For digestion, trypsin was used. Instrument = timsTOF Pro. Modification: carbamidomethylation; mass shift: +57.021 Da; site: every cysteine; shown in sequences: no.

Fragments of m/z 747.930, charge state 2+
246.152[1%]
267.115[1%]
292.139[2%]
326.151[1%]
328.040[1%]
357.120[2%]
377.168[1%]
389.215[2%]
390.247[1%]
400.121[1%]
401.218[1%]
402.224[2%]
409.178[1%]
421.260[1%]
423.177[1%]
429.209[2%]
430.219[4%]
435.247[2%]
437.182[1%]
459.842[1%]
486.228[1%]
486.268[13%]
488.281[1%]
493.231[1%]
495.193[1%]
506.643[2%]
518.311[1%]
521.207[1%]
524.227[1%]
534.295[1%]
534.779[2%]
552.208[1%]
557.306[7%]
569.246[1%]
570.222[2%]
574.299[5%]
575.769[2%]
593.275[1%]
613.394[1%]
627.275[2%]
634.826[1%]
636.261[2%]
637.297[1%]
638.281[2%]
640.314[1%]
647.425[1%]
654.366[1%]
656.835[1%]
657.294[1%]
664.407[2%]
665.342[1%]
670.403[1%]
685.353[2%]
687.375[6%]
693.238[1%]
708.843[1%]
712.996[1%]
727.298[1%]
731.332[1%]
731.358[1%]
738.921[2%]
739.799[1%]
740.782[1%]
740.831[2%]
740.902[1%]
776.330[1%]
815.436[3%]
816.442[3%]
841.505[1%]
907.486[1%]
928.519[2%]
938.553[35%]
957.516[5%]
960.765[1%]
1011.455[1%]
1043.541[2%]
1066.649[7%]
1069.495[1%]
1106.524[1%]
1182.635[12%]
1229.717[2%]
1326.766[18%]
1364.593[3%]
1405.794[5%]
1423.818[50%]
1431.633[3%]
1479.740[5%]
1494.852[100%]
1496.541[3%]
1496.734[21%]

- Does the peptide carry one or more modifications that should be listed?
  No reportable modification.

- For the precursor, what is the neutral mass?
  It is 1493.845 Da, since (m/z − 1.00728) × 2 gives that value.

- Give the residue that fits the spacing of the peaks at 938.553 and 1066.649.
  The separation is 128.096, consistent with lysine (K) at residue mass 128.095.

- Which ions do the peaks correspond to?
  y3 421.260, y5 647.425, y7 841.505, y8 938.553, y9 1066.649, y10 1229.717, y11 1326.766, y12 1423.818, b4 429.209, b5 557.306, b6 654.366, a4 401.218, p-H2O(2+) 738.921, p 1494.852, PGH internal 292.139, PYK internal 389.215, PPYK internal 486.268, PGHIL internal 518.311

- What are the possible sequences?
  APPYKPGHILVFR [almost certain, 99%]

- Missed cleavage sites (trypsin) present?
  Zero.